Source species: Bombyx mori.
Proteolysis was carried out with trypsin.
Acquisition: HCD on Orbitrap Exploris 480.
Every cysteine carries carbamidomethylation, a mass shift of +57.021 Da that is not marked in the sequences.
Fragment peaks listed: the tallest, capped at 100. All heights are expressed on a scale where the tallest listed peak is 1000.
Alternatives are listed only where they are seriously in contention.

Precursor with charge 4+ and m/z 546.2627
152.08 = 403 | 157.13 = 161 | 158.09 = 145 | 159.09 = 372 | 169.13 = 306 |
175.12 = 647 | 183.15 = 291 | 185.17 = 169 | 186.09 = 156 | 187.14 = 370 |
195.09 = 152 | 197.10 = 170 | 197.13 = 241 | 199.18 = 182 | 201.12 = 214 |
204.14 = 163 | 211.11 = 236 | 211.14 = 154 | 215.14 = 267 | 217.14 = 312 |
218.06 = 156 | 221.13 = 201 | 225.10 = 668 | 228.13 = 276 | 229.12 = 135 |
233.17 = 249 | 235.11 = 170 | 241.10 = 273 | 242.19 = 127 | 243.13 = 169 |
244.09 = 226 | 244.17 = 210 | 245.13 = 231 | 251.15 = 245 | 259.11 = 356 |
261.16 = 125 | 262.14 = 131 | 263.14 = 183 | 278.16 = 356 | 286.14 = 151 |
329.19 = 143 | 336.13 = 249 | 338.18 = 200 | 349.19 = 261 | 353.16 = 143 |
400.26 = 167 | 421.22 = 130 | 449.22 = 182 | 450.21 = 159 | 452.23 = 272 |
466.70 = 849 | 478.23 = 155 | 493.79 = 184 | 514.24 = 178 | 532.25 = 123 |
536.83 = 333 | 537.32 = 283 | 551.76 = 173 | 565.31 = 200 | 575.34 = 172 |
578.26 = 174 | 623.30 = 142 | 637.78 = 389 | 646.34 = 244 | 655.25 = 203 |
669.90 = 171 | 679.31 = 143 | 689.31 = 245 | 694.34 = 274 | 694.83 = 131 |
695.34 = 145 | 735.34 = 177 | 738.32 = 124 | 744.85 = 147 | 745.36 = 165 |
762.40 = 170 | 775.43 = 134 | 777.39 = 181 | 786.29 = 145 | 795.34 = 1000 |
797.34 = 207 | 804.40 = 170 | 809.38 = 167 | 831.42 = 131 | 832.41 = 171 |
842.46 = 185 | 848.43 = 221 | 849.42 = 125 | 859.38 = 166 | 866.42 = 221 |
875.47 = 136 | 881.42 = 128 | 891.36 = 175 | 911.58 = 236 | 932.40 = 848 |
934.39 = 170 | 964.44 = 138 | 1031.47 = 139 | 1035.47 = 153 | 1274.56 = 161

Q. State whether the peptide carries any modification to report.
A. None to report.

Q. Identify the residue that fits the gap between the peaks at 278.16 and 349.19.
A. Difference 71.03, in line with alanine (A) (residue mass 71.04).

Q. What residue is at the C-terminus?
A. Lysine, K.

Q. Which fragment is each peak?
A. 211.11 is b2-NH3+, 228.13 is b2+, 244.09 is GDA internal, 278.16 is y2+, 286.14 is LGD internal, 338.18 is SHL internal, 349.19 is y3+, 353.16 is QSH internal, 452.23 is b4+, 466.70 is y8++, 478.23 is y4+, 532.25 is b10-NH3++, 537.32 is a5+, 551.76 is y10++, 565.31 is b5+, 623.30 is y17+++, 637.78 is y12++, 679.31 is b19+++, 694.34 is b6+, 738.32 is y6+, 744.85 is y14++, 777.39 is b7-H2O+, 795.34 is y7+, 809.38 is y15++, 932.40 is y8+, 1031.47 is y9+, 1274.56 is y12+

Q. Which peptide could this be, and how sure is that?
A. {"VQSHLETLGDAVHGMEEAMK": "almost certain, 99%"}

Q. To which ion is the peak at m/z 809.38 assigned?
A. m/z 809.38 is assigned as y15++, that is, the last 15 residues (ETLGDAVHGMEEAMK), charge 2+.

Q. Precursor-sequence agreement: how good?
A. m/z (calc) = 546.2621; error = +1.0 ppm.